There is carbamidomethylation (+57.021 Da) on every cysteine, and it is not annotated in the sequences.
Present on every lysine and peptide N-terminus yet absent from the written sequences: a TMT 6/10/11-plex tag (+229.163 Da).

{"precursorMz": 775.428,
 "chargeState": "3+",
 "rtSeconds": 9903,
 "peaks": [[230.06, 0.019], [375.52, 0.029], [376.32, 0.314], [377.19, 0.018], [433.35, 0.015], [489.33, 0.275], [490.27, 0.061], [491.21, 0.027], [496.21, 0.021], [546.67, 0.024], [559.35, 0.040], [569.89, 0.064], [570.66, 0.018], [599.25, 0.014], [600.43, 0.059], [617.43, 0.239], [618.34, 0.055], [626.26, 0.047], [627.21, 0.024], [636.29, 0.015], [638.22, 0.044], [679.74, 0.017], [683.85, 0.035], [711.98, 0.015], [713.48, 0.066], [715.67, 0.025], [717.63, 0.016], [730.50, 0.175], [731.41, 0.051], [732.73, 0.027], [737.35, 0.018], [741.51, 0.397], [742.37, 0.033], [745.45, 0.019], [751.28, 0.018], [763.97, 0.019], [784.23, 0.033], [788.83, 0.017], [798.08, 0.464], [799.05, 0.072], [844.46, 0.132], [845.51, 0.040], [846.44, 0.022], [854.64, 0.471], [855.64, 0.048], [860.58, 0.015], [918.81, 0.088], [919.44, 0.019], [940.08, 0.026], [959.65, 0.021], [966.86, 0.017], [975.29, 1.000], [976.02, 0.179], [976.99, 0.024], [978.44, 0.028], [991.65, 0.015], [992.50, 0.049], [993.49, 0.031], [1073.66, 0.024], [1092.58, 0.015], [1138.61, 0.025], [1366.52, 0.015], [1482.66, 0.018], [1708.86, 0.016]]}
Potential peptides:
* MVVDAVM(ox)M(ox)LDDLLQLK, probability 0.85
* M(ox)VVDAVMM(ox)LDDLLQLK, probability 0.10
Too few site-determining ions to place the modification firmly.
Share of listed intensity explained: 78%
Backbone bonds with an ion: 12 of 15
Protein match: T-complex protein 1 subunit eta (CCT7, Q99832)
Neutral mass: 2323.262 Da
Peak assignments, assuming the first:
- y1, 376.32
- y1 iso1, 377.19
- y2, 489.33
- y2 iso1, 490.27
- b7 2+, 496.21
- b3, 559.35
- b8 2+, 569.89
- y3-NH3, 600.43
- y3, 617.43
- y3 iso1, 618.34
- b9 2+, 626.26
- b10 2+, 683.85
- y4-NH3, 713.48
- y4, 730.50
- y4 iso1, 731.41
- b11 2+, 741.51
- b5, 745.45
- b12 2+, 798.08
- b6, 844.46
- b13 2+, 854.64
- b14 2+, 918.81
- b15 2+, 975.29
- y7, 1073.66
- b8, 1138.61

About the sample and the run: Sample origin: Homo sapiens. Experimental condition: fraction: 5. The protease here was trypsin. The instrument was Orbitrap Fusion Lumos, and the fragmentation method was CID. Low-resolution MS/MS; allow 0.5 m/z on fragment masses.